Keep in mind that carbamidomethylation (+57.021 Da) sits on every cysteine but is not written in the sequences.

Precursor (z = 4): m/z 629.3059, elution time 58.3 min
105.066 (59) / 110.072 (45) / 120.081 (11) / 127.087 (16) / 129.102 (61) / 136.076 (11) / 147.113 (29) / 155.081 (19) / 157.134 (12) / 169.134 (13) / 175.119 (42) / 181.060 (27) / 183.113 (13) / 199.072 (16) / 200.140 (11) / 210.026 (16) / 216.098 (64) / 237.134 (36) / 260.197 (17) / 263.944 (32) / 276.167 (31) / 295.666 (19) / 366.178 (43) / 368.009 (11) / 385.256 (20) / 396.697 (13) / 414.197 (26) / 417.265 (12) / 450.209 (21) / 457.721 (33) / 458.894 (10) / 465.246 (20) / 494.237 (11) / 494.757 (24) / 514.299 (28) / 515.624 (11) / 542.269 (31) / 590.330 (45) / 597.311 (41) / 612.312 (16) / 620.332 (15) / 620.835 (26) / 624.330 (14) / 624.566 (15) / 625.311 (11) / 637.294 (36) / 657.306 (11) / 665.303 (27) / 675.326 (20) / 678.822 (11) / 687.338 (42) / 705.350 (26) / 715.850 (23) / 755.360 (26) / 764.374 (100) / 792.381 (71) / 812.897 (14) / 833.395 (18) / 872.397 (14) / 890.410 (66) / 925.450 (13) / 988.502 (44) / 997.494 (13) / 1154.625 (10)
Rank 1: SQPNHTPAGPPGPSSNPVSN[Deamidated]GKETR
Probability correct: 99%
PTMs: deamidation on N20 | Theoretical neutral mass: 2513.1895 Da | Error: +2.0 ppm | Backbone bonds with an ion: 13 of 24 | Taxon: Homo sapiens | Precursor neutral mass: 2513.194 Da | Order taken from the database: S1-Q2, P3-T6, P7-A8, P13-N16, P17-V18, G21-E23
Peak identities:
110.072,imm(H)
127.087,int GP-CO
155.081,int GP
175.119,y1
199.072,b2-NH3
216.098,b2
276.167,y2
295.666,y5 2+
396.697,y7 2+
450.209,int PNHT
494.237,b10 2+
494.757,y9 2+
542.269,y16 3+
590.330,y5
665.303,b6
678.822,y13-NH3 2+
687.338,y13 2+
705.350,y6
715.850,y14 2+
755.360,y15-H2O 2+
764.374,y15 2+
792.381,y7
812.897,y16 2+
833.395,b8
872.397,b9-H2O
890.410,b9
925.450,y19 2+
988.502,y9

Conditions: Source organism: Homo sapiens. Experimental condition: strain: primary erythroid progenitor (CFU-E) cells; material: whole cell lysate; clinical group: healthy donor; treatment: unstimulated, growth factor deprived; method: label-free LC-MS/MS, Q Exactive. Enzymatic digestion was performed using trypsin. Fragmentation was carried out by HCD.